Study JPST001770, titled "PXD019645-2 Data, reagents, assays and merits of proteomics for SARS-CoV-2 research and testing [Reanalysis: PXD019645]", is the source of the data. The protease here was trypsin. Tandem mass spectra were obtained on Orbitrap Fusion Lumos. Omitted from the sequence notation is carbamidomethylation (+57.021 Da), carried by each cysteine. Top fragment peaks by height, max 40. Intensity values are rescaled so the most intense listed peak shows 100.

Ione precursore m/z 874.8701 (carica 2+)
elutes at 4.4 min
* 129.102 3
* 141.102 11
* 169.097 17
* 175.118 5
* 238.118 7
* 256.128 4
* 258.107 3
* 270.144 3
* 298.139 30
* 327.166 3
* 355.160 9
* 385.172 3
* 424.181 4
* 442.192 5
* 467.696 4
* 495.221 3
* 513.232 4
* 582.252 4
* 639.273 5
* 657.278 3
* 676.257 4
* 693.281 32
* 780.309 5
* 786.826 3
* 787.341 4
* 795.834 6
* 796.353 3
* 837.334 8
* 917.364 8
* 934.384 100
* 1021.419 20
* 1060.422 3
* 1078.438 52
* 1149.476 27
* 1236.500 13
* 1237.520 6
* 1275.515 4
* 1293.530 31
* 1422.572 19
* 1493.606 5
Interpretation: ASPAEGSAGSPGSPTCCR (0.99)
Modifications: only the fixed ones | Molecular formula: C67H109N23O28S2 | Calculated monoisotopic mass: 1747.7254 Da | Precursor error: +0.2 ppm | Matched intensity: 93% | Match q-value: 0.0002 | Neutral mass: 1747.726 Da
Assignments: internal PA-CO 141.10, internal PA 169.10, y1 175.12, b3-H2O 238.12, b3 256.13, internal AEG 258.11, internal PAE 298.14, b4 327.17, internal PAEG 355.16, internal SPAE 385.17, internal PAEGS 442.19, b6-H2O 495.22, b6 513.23, b7-H2O 582.25, y5-NH3 676.26, y5 693.28, y6 780.31, y16-H2O²⁺ 786.83, y16²⁺ 795.83, y7 837.33, y8-NH3 917.36, y8 934.38, y9 1021.42, y10-H2O 1060.42, y10 1078.44, y11 1149.48, y12 1236.50, y13-H2O 1275.52, y13 1293.53, y14 1422.57, y15 1493.61